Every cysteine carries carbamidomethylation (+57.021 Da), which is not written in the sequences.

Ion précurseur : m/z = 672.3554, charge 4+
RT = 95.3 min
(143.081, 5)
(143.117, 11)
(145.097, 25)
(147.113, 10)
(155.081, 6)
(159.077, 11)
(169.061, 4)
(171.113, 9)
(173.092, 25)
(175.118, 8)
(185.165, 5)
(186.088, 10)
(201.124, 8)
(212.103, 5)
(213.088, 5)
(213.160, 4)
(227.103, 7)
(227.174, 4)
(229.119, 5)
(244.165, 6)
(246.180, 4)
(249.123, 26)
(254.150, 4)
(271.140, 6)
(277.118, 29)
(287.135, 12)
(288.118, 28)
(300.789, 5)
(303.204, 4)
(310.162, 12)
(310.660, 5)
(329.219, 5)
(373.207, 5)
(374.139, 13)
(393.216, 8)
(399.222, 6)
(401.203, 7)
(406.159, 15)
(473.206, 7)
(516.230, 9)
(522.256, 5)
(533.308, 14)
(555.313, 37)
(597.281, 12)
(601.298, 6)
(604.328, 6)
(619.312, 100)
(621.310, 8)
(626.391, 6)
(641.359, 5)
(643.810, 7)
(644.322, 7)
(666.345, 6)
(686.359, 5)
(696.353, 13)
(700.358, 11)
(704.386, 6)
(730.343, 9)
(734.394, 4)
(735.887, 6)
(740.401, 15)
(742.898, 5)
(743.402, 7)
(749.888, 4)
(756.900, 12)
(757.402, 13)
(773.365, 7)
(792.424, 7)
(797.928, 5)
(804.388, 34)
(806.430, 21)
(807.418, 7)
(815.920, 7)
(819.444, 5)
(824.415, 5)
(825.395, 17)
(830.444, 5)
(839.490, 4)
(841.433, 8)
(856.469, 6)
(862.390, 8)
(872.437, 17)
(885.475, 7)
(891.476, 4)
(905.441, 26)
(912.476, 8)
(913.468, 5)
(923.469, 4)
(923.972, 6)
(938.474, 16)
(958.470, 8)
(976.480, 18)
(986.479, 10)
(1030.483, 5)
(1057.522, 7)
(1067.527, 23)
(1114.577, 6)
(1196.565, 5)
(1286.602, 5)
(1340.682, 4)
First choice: TADLDKEVNKGDILVVATGQPEM(ox)VK
Est. probability: 0.99
Monoisotopic mass: 2685.3895 Da
Error: +1.1 ppm
Annotation: 147.11 y1, 246.18 y2, 393.22 y3, 522.26 y4, 619.31 y5, 310.16 y5²⁺, 804.39 y7, 905.44 y8, 976.48 y9, 173.09 b2, 288.12 b3, 401.20 b4, 516.23 b5, 644.32 b6, 773.37 b7, 872.44 b8, 986.48 b9, 1114.58 b10, 1286.60 b12, 643.81 b12²⁺, 700.36 b13²⁺, 756.90 b14²⁺, 806.43 b15²⁺, 891.48 b17²⁺, 329.22 y3-CH4SO, 555.31 y5-CH4SO, 601.30 y5-H2O, 730.34 y6-NH3, 912.48 y9-CH4SO, 958.47 y9-H2O, 1057.52 y10-H2O, 749.89 y14-NH3²⁺, 155.08 b2-H2O, 797.93 b15-NH3²⁺, 145.10 a2, 373.21 a4, 143.12 int. VA-CO, 159.08 int. TG, 171.11 int. VA, 185.17 int. LV-CO, 186.09 int. GQ, 201.12 int. DL-CO, 213.16 int. LV, 227.10 int. PE, 227.17 int. IL, 229.12 int. DL, 287.14 int. TGQ, 374.14 int. PEM(ox), 399.22 int. GDIL, 473.21 int. PEM(ox)V, 757.40 b14²⁺+i

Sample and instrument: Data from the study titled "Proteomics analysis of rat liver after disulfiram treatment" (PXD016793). The sample derives from Rattus norvegicus. Sample details: strain: Sprague-Dawley; material: liver; treatment: none (standard diet alone); dose: 0 mg/kg body weight; medium: standard diet; time: 12 weeks. Digestion: trypsin. These are HCD spectra acquired on Q Exactive.